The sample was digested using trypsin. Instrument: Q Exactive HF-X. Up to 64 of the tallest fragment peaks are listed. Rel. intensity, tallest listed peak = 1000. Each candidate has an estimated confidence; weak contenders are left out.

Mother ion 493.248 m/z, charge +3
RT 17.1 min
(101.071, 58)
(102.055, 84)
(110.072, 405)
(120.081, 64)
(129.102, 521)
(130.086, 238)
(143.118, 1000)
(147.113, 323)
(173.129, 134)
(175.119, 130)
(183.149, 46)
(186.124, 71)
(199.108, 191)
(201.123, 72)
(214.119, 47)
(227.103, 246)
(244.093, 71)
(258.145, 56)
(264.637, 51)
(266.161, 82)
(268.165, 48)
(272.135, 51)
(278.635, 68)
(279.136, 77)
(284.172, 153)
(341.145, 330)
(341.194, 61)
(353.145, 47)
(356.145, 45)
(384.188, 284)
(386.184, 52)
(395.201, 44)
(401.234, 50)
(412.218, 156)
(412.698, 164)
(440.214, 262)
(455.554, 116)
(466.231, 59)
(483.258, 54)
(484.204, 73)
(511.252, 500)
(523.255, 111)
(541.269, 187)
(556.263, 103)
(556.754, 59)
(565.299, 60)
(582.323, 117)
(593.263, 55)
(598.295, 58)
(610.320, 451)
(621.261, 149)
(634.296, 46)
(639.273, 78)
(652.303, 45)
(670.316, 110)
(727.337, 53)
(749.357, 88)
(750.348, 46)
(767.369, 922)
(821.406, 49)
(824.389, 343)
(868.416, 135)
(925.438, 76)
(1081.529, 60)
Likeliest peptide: LPE[Carbamidomethyl]NVTPEEQHK (prob. 55%) / [Carbamidomethyl]-LPENVTPEEQHK (prob. 15%)
Localization is not certain.
Measured neutral mass: 1476.722 Da
Fragment assignments, taking the likeliest candidate: 101.071 = immonium Q, 102.055 = immonium E, 110.072 = immonium H, 129.102 = y1-H2O, 130.086 = y1-NH3, 147.113 = y1, 173.129 = int. VT-CO, 183.149 = a2, 186.124 = int. NV-CO, 199.108 = int. TP, 201.123 = int. VT, 214.119 = int. NV, 227.103 = int. PE, 266.161 = y2-H2O, 284.172 = y2, 356.145 = int. PEE, 384.188 = y6²⁺, 395.201 = y3-NH3, 412.218 = int. NVTP, 455.554 = y11³⁺, 483.258 = a4, 484.204 = int. PEEQ, 511.252 = b4, 541.269 = y4, 582.323 = a5, 610.320 = b5, 621.261 = int. PEEQH, 634.296 = y10²⁺, 652.303 = y5-H2O, 670.316 = y5, 749.357 = y6-H2O, 750.348 = y6-NH3, 767.369 = y6, 868.416 = y7, 1081.529 = y9